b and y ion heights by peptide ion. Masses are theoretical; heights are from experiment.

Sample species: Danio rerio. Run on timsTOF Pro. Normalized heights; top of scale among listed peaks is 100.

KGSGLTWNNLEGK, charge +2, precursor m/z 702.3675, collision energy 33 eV
1275.633|13 (y12)
1257.622|62 (b12)
1218.611|29 (y11)
1200.601|12 (b11)
1074.558|44 (y9)
1071.558|47 (b10)
961.474|70 (y8)
958.474|27 (b9)
860.426|39 (y7)
844.431|68 (b8)
730.388|17 (b7)
674.347|31 (y6)
560.304|18 (y5)
544.309|73 (b6)
446.261|100 (y4)
443.261|66 (b5)
333.177|91 (y3)
330.177|13 (b4)

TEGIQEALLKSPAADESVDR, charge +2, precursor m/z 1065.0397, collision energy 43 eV
1287.654|29 (y12)
1174.570|71 (y11)
1170.636|26 (b11)
1046.475|55 (y10)
959.443|95 (y9)
955.509|53 (b9)
842.425|68 (b8)
791.353|100 (y7)
729.341|74 (b7)
720.316|76 (y6)
658.304|68 (b6)
605.289|74 (y5)
529.262|26 (b5)
389.214|84 (y3)
288.119|32 (b3)

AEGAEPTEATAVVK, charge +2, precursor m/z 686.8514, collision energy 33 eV
1226.590|7 (b13)
1172.616|7 (y12)
1115.594|11 (y11)
1044.557|13 (y10)
1028.453|3 (b11)
915.515|100 (y9)
818.462|26 (y8)
785.331|14 (b8)
717.414|21 (y7)
656.289|18 (b7)
588.372|15 (y6)
555.241|12 (b6)
517.334|23 (y5)
458.188|19 (b5)
416.287|3 (y4)
345.250|16 (y3)
329.146|40 (b4)
258.108|29 (b3)
246.181|10 (y2)
201.087|23 (b2)

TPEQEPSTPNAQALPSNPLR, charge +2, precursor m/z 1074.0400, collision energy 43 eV
1464.697|32 (b14)
995.563|9 (y9)
870.384|29 (b8)
867.505|33 (y8)
796.468|28 (y7)
769.336|10 (b7)
683.383|61 (y6)
682.304|22 (b6)
586.331|33 (y5)
585.251|75 (b5)
499.299|24 (y4)
456.209|54 (b4)
385.256|100 (y3)
328.150|24 (b3)
288.203|37 (y2)

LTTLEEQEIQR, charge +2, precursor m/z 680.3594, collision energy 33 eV
1246.627|18 (y10)
1145.580|39 (y9)
1044.532|20 (y8)
944.457|35 (b8)
931.448|63 (y7)
815.415|69 (b7)
802.405|90 (y6)
673.363|100 (y5)
558.313|37 (b5)
545.304|96 (y4)
429.271|67 (b4)
416.262|88 (y3)
316.187|47 (b3)
303.178|94 (y2)
215.139|41 (b2)

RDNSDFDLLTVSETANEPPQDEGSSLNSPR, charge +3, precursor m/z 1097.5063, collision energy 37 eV
1510.174|13 (b28^2)
1409.636|67 (b26^2)
1383.650|28 (y13)
1309.578|49 (b24^2)
1286.597|12 (y12)
1278.607|26 (y24^2)
1276.617|12 (b11)
1237.551|21 (b22^2)
1221.093|12 (y23^2)
1177.548|26 (b10)
1164.551|27 (y22^2)
1115.517|51 (b20^2)
1108.009|29 (y21^2)
1076.501|28 (b9)
1061.486|76 (y10)
1007.951|38 (y19^2)
964.435|60 (y18^2)
963.417|45 (b8)
954.435|79 (b17^2)
946.459|51 (y9)
899.914|13 (y17^2)
889.913|47 (b16^2)
850.333|45 (b7)
849.390|45 (y16^2)
832.892|56 (b15^2)
817.416|54 (y8)
813.871|58 (y15^2)
797.373|55 (b14^2)
760.395|26 (y7)
756.850|42 (y14^2)
735.306|12 (b6)
692.329|100 (y13^2)
682.328|62 (b12^2)
673.363|35 (y6)
638.812|58 (b11^2)
589.278|79 (b10^2)
588.237|29 (b5)
482.212|87 (b8^2)
473.247|28 (y4)
359.204|47 (y3)
272.135|63 (b2)

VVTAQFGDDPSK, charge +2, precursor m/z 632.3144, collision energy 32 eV
1164.553|24 (y11)
1117.516|10 (b11)
1065.485|70 (y10)
964.437|15 (y9)
893.400|21 (y8)
765.341|100 (y7)
618.273|59 (y6)
561.251|24 (y5)
499.287|5 (b5)
446.225|34 (y4)
371.229|11 (b4)
331.198|73 (y3)
300.192|23 (b3)
199.144|13 (b2)

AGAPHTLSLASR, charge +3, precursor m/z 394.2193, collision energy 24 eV
981.548|19 (y9)
884.495|35 (y8)
747.436|100 (y7)
735.378|43 (b8)
648.346|26 (b7)
646.388|27 (y6)
555.307|32 (y11^2)
535.262|29 (b6)
533.304|68 (y5)
491.277|48 (y9^2)
446.272|24 (y4)
442.751|35 (y8^2)
434.215|40 (b5)
333.188|80 (y3)
297.156|41 (b4)